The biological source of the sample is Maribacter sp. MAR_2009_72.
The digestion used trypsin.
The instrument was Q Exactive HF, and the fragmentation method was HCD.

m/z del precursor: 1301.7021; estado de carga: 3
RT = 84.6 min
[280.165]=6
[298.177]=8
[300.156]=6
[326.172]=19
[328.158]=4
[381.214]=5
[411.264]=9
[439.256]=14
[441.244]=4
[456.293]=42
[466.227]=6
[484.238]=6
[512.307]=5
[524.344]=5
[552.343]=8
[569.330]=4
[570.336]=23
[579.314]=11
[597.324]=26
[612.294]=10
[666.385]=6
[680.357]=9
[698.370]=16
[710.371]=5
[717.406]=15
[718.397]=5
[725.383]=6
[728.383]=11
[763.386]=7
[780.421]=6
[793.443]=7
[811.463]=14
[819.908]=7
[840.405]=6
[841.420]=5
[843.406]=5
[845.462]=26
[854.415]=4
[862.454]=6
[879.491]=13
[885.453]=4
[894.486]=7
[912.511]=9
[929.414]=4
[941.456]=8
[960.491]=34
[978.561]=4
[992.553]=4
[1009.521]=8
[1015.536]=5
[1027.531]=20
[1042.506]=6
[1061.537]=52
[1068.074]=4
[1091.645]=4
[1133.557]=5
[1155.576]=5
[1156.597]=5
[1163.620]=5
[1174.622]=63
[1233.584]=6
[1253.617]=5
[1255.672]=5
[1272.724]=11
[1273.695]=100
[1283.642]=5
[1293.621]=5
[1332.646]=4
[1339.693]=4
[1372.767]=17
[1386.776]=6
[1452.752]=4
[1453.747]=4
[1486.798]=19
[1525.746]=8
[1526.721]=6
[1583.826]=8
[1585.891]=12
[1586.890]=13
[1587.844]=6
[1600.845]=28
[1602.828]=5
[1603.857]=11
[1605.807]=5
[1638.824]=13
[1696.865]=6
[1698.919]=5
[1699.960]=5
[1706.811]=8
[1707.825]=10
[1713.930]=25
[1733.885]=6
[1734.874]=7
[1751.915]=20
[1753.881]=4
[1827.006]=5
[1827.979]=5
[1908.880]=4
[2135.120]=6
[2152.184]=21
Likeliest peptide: IADPSITLTDPETGNILPDLILNNVVLTDQFNPLAR
P(correct): 0.99
Chemical formula: C174H284N44O57; Precursor mass error: +4.3 ppm; Precursor neutral mass: 3902.084 Da
What each peak is:
456.293  y4+
570.336  y5+
717.406  y6+
845.462  y7+
960.491  y8+
1061.537  y9+
1174.622  y10+
1273.695  y11+
1372.767  y12+
1486.798  y13+
1600.845  y14+
1713.930  y15+
1827.006  y16+
2152.184  y19+
300.156  b3+
484.238  b5+
597.324  b6+
698.370  b7+
811.463  b8+
912.511  b9+
1027.531  b10+
1253.617  b12+
1525.746  b15+
1638.824  b16+
1751.915  b17+
1255.672  y11-H2O+
1583.826  y14-NH3+
1068.074  y19-NH3++
466.227  b5-H2O+
579.314  b6-H2O+
680.357  b7-H2O+
793.443  b8-H2O+
894.486  b9-H2O+
1009.521  b10-H2O+
1733.885  b17-H2O+
1734.874  b17-NH3+
569.330  a6+
280.165  PSI-H2O internal
298.177  PSI internal
326.172  LPD internal
439.256  ILPD internal
441.244  LNNV internal
512.307  PSITL internal
552.343  PDLIL internal
666.385  PDLILN internal